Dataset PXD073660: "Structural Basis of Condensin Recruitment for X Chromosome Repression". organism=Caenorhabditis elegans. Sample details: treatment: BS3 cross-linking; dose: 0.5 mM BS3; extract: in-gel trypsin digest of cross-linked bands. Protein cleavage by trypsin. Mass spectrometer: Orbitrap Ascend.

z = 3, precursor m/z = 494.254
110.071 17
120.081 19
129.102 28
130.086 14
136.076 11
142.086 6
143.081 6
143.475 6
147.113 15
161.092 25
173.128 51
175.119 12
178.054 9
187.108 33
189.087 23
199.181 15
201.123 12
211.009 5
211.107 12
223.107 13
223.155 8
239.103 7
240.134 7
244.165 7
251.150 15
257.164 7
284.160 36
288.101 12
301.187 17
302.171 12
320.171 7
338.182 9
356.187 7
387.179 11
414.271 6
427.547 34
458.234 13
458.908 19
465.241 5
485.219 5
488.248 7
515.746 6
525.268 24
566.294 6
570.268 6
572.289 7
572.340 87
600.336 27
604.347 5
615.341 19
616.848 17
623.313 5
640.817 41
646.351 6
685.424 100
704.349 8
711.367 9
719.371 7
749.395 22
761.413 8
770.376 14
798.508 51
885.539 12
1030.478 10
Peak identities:
  110.07 immonium H
  120.08 immonium F
  129.10 y1-18
  130.09 y1-17
  136.08 immonium Y
  147.11 y1
  173.13 a2
  201.12 b2
  211.11 y3-17^2
  320.17 b3-18
  338.18 b3
  356.19 y5^2
  427.55 y10^3
  458.23 y7^2
  465.24 y11^3
  488.25 precursor-18^3
  515.75 y8^2
  525.27 y4
  566.29 b5
  572.29 y9^2
  623.31 b6
  640.82 y10^2
  711.37 y5
  770.38 b7
  1030.48 y8
First choice: SIHLDGFK[Carboxymethyl]SYQK (likely, 75%) / something unlisted (unlikely, 25%)